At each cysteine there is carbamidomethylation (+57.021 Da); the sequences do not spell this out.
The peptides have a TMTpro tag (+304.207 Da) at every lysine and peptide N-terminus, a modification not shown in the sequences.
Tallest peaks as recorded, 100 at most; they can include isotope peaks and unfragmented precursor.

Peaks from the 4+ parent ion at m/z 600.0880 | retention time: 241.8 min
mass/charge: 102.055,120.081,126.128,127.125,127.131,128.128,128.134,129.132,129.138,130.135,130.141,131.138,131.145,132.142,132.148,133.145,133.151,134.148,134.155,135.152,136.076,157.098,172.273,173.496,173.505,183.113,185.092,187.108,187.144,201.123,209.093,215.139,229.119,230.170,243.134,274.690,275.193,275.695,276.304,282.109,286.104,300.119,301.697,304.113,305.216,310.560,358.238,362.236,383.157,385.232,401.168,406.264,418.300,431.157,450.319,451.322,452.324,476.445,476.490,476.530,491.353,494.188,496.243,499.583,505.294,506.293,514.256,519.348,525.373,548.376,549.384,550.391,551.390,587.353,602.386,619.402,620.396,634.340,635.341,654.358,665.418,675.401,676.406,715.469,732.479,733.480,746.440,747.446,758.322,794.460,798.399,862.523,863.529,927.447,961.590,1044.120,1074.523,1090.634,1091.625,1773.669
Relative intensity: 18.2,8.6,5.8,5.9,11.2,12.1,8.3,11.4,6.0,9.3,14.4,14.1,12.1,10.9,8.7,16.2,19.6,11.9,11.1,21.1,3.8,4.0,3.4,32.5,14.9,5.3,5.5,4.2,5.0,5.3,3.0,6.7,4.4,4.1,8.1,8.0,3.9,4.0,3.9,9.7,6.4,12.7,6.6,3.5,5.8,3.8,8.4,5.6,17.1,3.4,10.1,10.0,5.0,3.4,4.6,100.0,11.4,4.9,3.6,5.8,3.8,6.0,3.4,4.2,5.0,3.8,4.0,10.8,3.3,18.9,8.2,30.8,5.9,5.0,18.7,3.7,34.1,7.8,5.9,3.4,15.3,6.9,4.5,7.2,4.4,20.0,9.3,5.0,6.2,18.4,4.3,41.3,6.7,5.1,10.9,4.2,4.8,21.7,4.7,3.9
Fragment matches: y_1 at 451.322 | y_2 at 550.391 | y_3 at 665.418 | y_4 at 794.460 | y_9(2+) at 654.358 | b_1 at 406.264 | b_2 at 519.348 | b_3 at 620.396 | b_4 at 733.480 | b_5 at 862.523 | b_6 at 961.590 | b_7 at 1090.634 | b_3-H2O at 602.386 | b_4-H2O at 715.469 | a_2 at 491.353 | int. PS-CO at 157.098 | int. PS at 185.092 | int. IT-CO at 187.144 | int. EV-CO at 201.123 | int. IT at 215.139 | int. EV at 229.119 | int. LE at 243.134 | int. PSD-H2O at 282.109 | int. SDT-H2O at 286.104 | int. PSD at 300.119 | int. SDT at 304.113 | int. PSDT at 401.168 | int. PSDTI at 514.256 | immonium E at 102.055 | intact tag at 305.216 | tag reporter at 126.128 | tag reporter at 127.125 | tag reporter at 127.131 | tag reporter at 128.128 | tag reporter at 128.134 | tag reporter at 129.132 | tag reporter at 129.138 | tag reporter at 130.135 | tag reporter at 130.141 | tag reporter at 131.138 | tag reporter at 131.145 | tag reporter at 132.142 | tag reporter at 132.148 | tag reporter at 133.145 | tag reporter at 133.151 | tag reporter at 134.148 | tag reporter at 134.155 | tag reporter at 135.152 | y_1 13C at 452.324 | y_2 13C at 551.390 | b_5 13C at 863.529
Hits:
* TITLEVEPSDTIEN(deam)VK (very high)
Calculated monoisotopic mass: 2396.3183 Da
Mass error: +1.9 ppm
Share of listed intensity explained: 69%
Bonds covered: 11 of 15
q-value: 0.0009
Residues whose order the peaks leave open: P8-I12

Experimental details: Sample origin: Mus musculus. The study tests whether the microbial metabolite imidazole propionate (ImP) drives atherosclerosis through the imidazoline-1 receptor in myeloid cells. Mouse bone marrow-derived macrophages and embryonic fibroblasts were treated in vitro with or without ImP (10 µM), with or without the receptor antagonist AGN192403, for 3 h, then analysed by proteomics and phosphoproteomics. Digestion was done with trypsin. Recorded with HCD fragmentation (instrument: Orbitrap Fusion).